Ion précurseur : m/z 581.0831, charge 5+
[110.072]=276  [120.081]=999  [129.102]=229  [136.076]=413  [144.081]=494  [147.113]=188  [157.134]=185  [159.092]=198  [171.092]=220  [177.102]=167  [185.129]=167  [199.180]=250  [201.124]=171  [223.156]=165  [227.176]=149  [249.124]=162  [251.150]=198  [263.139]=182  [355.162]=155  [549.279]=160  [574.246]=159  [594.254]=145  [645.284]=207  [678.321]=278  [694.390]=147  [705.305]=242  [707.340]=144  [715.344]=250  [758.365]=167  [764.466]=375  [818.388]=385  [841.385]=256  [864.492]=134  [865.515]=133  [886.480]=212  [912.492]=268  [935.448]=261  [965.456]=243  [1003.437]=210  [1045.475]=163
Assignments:
ion	m/z
y(1)	147.113
y(17)(3+)	715.344
b(2)	185.129
b(7)	758.365
y(1)-18	129.102
a(2)	157.134
H immonium	110.072
F immonium	120.081
Y immonium	136.076
Proposed peptide: LATDKNDPHLC[Carbamidomethyl]DFIETHYLN[Deamidated]EQVK
Reliability: 0.25
Next best: LATDKNDPHLC[Carbamidomethyl]DFIETHYLNEQVK picked at isotope +1 (confidence 0.15); LATDKNDPHLC[Carbamidomethyl]DFIETHYLNEQ[Deamidated]VK (confidence 0.15); none of these (confidence 0.45)
Precursor neutral mass: 2900.379 Da

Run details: The sample was prepared from Homo sapiens. The sample: material: prostate tissue, FFPE radical prostatectomy; extract: whole cell protein extract, FASP digest; method: super-SILAC spike-in, SAX fractionation, Q Exactive. The digesting enzyme was trypsin. Spectra were acquired by HCD fragmentation.